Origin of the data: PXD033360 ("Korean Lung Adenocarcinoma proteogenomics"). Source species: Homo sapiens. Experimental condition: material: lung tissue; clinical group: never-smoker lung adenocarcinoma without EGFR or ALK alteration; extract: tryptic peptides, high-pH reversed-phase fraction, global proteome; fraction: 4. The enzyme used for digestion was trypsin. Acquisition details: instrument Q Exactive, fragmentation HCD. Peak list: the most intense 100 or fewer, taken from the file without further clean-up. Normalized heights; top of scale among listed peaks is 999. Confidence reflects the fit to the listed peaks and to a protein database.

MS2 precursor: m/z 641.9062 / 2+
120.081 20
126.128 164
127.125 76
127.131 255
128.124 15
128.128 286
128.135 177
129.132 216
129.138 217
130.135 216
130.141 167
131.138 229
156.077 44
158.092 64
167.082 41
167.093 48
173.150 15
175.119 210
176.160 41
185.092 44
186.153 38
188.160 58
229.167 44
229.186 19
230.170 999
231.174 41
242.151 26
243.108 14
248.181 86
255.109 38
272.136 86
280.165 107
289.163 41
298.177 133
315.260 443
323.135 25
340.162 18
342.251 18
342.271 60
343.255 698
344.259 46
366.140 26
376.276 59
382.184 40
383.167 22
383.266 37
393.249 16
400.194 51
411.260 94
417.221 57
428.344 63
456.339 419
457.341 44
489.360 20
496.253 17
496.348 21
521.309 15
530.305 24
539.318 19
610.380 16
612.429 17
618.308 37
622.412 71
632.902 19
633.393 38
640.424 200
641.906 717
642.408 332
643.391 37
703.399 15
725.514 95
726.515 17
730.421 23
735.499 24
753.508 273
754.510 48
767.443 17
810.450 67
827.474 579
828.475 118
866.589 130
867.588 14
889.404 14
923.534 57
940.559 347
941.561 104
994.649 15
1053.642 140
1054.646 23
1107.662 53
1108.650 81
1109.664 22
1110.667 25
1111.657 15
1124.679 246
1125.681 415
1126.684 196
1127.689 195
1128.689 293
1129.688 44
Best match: [TMT6plex]-ILPSLLQNR
Probability: 99%
PTMs: a TMT 6/10/11-plex tag on the N-terminus
Calculated mass: 1281.7972 Da
Bond coverage: 7 of 8
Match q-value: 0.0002
Protein match: Nesprin-2 (SYNE2, Q8WXH0)
Position in protein: 4800-4808
Taxon: Homo sapiens
Precursor neutral mass: 1281.798 Da
Annotation:
230.170 → cleaved tag
641.906 → precursor++
343.255 → b1
827.474 → y7
315.260 → a1
456.339 → b2
940.559 → y8
642.408 → precursor++ isotope
128.128 → reporter ion
753.508 → b5
127.131 → reporter ion
131.138 → reporter ion
129.138 → reporter ion
129.132 → reporter ion
130.135 → reporter ion
175.119 → y1
128.135 → reporter ion
130.141 → reporter ion
126.128 → reporter ion
298.177 → internal-LPS
866.589 → b6
828.475 → y7 isotope
280.165 → internal-LPS-H2O
941.561 → y8 isotope
725.514 → a5
411.260 → internal-LPSL
272.136 → y2-NH3
127.125 → reporter ion
622.412 → b4-H2O
810.450 → y7-NH3
158.092 → y1-NH3
428.344 → a2
923.534 → y8-NH3
417.221 → y3
400.194 → y3-NH3
754.510 → b5 isotope
344.259 → b1 isotope
457.341 → b2 isotope
185.092 → internal-PS
231.174 → cleaved tag isotope
289.163 → y2
167.082 → internal-PS-H2O
633.393 → precursor-NH3++
242.151 → internal-LQ
530.305 → y4
735.499 → b5-H2O
730.421 → y6
632.902 → precursor-H2O++
539.318 → internal-PSLLQ
726.515 → a5 isotope
128.124 → reporter ion
994.649 → b7
867.588 → b6 isotope
243.108 → internal-QN